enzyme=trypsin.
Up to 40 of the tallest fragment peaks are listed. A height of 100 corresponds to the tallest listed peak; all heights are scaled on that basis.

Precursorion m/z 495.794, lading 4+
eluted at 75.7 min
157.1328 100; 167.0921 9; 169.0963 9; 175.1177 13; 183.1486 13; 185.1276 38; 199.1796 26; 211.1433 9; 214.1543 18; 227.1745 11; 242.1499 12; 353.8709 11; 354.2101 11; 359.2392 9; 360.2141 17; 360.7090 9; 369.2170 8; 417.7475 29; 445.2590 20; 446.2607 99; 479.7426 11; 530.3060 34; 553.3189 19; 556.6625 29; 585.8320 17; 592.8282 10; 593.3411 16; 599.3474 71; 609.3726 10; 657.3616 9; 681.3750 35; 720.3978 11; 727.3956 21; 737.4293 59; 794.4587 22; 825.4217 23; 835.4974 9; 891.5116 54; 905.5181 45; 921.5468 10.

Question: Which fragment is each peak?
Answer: 175.1177 (y(1) +R), 359.2392 (y(3) +LA), 553.3189 (y(4) +H[+57.0215]), 681.3750 (y(5) +Q), 794.4587 (y(6) +I), 891.5116 (y(7) +P), 446.2607 (y(7)^2+), 530.3060 (y(9)^2+ +PA), 353.8709 (y(9)^3+), 556.6625 (y(14)^3+), 417.7475 (y(14)^4+), 599.3474 (y(15)^3+ +Q), 185.1276 (b(2) +AI), 921.5468 (b(8)), 157.1328 (a(2)), 169.0963 (internal-PA), 183.1486 (internal-PL-CO), 211.1433 (internal-PL), 214.1543 (internal-IQ-CO), 242.1499 (internal-IQ)

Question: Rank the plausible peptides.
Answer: AIQLRPLEPAPIQH[+57.0215]LAR
Probability correct: 0.90